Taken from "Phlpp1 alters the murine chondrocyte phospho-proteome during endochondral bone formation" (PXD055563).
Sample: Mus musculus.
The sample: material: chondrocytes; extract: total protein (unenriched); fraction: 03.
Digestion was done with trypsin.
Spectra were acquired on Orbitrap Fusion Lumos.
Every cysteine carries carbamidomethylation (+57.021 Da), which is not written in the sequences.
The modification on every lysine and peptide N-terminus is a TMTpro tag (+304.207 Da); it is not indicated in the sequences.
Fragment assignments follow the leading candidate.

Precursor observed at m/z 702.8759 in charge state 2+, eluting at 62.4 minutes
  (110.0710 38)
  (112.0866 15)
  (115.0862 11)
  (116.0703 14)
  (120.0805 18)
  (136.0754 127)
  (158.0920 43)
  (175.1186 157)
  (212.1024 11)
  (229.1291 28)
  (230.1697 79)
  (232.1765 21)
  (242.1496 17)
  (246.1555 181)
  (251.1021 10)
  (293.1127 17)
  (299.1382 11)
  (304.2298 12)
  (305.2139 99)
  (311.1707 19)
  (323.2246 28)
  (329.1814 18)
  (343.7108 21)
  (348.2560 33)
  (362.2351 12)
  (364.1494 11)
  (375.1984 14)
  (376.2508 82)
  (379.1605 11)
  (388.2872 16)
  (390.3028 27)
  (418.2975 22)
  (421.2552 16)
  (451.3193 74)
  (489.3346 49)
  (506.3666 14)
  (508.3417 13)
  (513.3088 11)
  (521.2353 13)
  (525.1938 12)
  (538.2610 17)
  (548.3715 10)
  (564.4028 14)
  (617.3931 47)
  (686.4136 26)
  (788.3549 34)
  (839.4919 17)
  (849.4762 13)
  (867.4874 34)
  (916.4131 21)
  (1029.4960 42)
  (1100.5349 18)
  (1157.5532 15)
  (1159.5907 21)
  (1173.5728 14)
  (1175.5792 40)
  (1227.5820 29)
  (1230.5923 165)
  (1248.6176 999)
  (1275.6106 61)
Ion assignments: 175.12 [y1 +R]; 246.16 [y2 +A]; 375.20 [y3 +E]; 538.26 [y4 +Y]; 788.35 [y6 +SY]; 916.41 [y7 +Q]; 1029.50 [y8 +L]; 376.25 [b1 +A]; 489.33 [b2 +L]; 617.39 [b3 +Q]; 867.49 [b5 +SY]; 1159.59 [b7 +YE]; 158.09 [y1-17]; 229.13 [y2-17]; 521.24 [y4-17]; 686.41 [b4-18]; 849.48 [b5-18]; 348.26 [a1]; 839.49 [a5]; 311.17 [int. LQS-18]; 329.18 [int. LQS]; 364.15 [int. YEA]; 379.16 [int. QSY]; 112.09 [imm(R-17)]; 136.08 [imm(Y)]; 305.21 [cleaved tag]
Peptide matches:
- ALQSYYEAR (prob. 99%)
Elemental formula: C57[13C]7H98N14[15N]2O19 | Calculated mass: 1403.7370 Da | Mass error: +0.2 ppm | Measured neutral mass: 1403.737 Da | Stretches of unproven order: S4-Y5